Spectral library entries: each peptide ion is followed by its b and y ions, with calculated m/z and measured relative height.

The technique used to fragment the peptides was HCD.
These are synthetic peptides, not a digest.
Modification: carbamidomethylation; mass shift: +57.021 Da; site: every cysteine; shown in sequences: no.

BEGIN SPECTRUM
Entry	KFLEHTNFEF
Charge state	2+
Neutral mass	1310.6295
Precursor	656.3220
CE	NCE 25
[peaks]
'166.086','133' (y1+)
'295.129','44' (y2+)
'389.255','22' (b3+)
'435.727','89' (b7++)
'442.197','22' (y3+)
'509.261','178' (b8++)
'518.297','44' (b4+)
'573.783','1000' (b9++)
'655.356','89' (b5+)
'756.404','67' (b6+)
'794.347','67' (y6+)
'870.447','89' (b7+)
'923.389','22' (y7+)
'1017.515','133' (b8+)
'1036.473','67' (y8+)
'1146.558','111' (b9+)
'1183.542','89' (y9+)
END SPECTRUM

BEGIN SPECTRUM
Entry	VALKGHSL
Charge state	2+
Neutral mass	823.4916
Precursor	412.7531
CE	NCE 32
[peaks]
'110.071','80' (immonium H)
'132.102','130' (y1+)
'171.113','620' (b2+)
'219.134','320' (y2+)
'271.158','120' (y5++)
'284.197','30' (b3+)
'303.690','120' (b6++)
'327.700','310' (y6++)
'347.206','110' (b7++)
'356.193','310' (y3+)
'363.219','540' (y7++)
'413.214','480' (y4+)
'469.313','30' (b5+)
'541.309','1000' (y5+)
'606.372','170' (b6+)
'654.393','670' (y6+)
'693.404','40' (b7+)
'725.430','610' (y7+)
END SPECTRUM

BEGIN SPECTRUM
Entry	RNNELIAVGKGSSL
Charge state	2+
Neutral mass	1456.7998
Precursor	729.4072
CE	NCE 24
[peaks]
'219.134','50' (y2+)
'271.151','10' (b2+)
'363.187','40' (y4+)
'385.194','20' (b3+)
'406.225','70' (b7++)
'455.759','30' (b8++)
'484.270','20' (b9++)
'491.282','170' (y5+)
'514.237','90' (b4+)
'548.304','880' (y6+)
'576.828','240' (b11++)
'620.344','500' (b12++)
'627.321','150' (b5+)
'647.372','240' (y7+)
'663.860','300' (b13++)
'718.409','440' (y8+)
'740.405','700' (b6+)
'811.442','440' (b7+)
'831.493','80' (y9+)
'910.510','1000' (b8+)
'967.532','270' (b9+)
'1073.620','10' (y11+)
'1095.627','130' (b10+)
END SPECTRUM